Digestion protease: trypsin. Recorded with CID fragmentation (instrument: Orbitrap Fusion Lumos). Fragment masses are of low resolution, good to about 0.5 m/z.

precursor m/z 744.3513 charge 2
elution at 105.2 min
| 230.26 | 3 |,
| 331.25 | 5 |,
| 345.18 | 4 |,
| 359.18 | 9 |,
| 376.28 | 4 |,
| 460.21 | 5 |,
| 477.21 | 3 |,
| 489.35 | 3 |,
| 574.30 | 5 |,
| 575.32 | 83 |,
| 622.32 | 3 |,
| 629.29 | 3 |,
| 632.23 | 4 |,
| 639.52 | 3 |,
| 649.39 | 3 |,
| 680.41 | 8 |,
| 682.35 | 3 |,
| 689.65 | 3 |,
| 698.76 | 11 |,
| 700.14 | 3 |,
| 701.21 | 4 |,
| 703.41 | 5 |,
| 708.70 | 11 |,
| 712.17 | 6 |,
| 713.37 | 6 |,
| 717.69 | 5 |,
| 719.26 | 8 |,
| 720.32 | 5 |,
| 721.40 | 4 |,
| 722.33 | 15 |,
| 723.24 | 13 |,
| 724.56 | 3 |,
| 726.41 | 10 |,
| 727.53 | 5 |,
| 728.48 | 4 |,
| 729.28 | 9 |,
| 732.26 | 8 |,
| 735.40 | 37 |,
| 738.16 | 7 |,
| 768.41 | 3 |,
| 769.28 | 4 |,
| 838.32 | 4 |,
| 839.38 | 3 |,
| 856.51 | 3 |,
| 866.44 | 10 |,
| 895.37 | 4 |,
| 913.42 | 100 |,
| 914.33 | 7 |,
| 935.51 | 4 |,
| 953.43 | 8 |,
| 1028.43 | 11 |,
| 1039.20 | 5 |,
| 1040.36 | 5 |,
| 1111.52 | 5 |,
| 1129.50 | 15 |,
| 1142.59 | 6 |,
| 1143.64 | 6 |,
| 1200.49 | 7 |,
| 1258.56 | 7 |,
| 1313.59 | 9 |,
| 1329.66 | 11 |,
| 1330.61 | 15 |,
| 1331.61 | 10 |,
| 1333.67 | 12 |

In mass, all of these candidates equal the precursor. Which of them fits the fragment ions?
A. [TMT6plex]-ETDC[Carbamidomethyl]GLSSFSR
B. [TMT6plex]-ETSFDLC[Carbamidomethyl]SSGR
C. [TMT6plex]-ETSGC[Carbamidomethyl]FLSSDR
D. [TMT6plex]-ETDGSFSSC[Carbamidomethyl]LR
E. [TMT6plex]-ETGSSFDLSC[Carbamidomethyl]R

Chosen: D ([TMT6plex]-ETDGSFSSC[Carbamidomethyl]LR).

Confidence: 99%
Assigned peaks: y5 = 622.32; y6 = 769.28; y7 = 856.51; y8 = 913.42; y9 = 1028.43; y10 = 1129.50; b1 = 359.18; b2 = 460.21; b3 = 575.32; b4 = 632.23; b5 = 719.26; b6 = 866.44; b7 = 953.43; b8 = 1040.36; b9 = 1200.49; b10 = 1313.59; y8-18 = 895.37; y10-18 = 1111.52; b7-18 = 935.51; a1 = 331.25; p-18^2 = 735.40; y8+i = 914.33